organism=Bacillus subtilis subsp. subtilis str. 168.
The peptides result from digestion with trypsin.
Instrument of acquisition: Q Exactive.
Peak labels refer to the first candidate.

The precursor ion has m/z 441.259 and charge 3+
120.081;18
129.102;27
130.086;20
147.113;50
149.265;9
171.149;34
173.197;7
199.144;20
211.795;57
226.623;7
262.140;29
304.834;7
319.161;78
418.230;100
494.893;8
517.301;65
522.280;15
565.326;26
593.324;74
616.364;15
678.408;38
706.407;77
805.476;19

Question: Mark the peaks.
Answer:
y4: 418.230
y3: 319.161
b6: 706.407
b5: 593.324
y5: 517.301
y1: 147.113
a6: 678.408
internal VV-CO: 171.149
y2: 262.140
y1-H2O: 129.102
a5: 565.326
internal VV: 199.144
y1-NH3: 130.086
b7: 805.476
immonium F: 120.081
y6: 616.364
b4: 522.280

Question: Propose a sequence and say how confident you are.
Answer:
* FRFAALVVVGDK: near certain

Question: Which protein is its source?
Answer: Small ribosomal subunit protein uS5 (rpsE, P21467), residues 31 to 42.

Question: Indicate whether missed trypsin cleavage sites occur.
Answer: Yes, 1; the enzyme did not cut after R2.